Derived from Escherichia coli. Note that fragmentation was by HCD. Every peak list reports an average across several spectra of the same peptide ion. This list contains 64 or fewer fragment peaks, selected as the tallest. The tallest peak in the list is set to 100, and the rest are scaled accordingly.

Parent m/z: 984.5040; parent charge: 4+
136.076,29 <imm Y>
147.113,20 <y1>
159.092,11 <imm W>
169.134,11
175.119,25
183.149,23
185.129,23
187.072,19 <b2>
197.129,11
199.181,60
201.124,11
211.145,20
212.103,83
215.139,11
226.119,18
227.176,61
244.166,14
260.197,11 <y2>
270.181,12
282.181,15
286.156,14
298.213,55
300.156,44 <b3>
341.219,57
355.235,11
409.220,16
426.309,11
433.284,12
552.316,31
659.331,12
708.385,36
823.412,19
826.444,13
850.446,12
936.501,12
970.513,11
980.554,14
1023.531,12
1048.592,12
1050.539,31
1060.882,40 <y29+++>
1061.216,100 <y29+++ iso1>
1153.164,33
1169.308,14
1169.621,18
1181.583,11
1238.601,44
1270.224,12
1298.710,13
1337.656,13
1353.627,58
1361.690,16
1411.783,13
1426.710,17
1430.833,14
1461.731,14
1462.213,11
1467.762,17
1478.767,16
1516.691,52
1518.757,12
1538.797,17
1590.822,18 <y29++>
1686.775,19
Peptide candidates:
  GEIMPNIPQMSAFWYAVRTAVINAASGRQTVDEALK (60%)